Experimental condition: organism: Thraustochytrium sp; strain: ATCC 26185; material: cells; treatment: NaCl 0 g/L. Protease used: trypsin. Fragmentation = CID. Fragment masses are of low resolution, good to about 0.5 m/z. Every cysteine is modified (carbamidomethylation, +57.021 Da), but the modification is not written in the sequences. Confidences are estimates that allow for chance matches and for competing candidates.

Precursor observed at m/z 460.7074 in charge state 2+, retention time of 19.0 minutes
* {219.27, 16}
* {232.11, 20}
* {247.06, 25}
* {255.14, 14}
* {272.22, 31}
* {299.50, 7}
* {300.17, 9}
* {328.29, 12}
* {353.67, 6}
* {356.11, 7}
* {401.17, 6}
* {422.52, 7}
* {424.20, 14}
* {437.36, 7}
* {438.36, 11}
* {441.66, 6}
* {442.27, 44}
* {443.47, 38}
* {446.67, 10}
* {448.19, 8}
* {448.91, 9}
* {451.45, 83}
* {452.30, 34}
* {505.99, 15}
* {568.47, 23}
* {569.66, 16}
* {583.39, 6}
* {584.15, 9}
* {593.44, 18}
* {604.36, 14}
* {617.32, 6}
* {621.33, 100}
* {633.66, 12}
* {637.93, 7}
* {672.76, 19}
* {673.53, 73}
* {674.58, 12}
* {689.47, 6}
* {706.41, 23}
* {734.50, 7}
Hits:
* WINCDGR: fair, 75%
* other: speculative, 25%
Measured neutral mass: 919.400 Da
What each peak is:
- 232.11: y2
- 272.22: a2
- 300.17: b2
- 451.45: precursor-H2O²⁺
- 621.33: y5
- 689.47: b5
- 734.50: y6